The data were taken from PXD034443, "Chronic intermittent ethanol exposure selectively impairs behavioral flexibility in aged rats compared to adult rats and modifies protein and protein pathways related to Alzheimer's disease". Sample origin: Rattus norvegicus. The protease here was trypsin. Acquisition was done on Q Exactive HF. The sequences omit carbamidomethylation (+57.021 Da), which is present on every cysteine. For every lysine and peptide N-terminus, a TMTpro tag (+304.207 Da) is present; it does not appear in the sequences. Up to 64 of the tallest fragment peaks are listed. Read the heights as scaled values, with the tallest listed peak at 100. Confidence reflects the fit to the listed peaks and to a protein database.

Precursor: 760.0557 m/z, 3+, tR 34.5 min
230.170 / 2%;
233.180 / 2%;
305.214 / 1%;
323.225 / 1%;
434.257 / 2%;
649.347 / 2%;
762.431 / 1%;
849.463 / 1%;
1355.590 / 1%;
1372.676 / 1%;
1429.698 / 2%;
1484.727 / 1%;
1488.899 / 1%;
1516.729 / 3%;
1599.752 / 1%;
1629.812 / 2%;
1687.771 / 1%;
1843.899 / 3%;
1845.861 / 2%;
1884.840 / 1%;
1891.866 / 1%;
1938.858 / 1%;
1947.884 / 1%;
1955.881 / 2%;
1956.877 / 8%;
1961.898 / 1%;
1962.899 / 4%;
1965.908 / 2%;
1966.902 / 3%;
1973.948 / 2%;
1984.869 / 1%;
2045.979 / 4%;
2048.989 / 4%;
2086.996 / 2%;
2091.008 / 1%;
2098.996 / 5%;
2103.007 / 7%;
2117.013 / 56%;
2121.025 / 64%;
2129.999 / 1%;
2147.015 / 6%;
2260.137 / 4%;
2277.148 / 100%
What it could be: unassigned
Precursor neutral mass: 2277.145 Da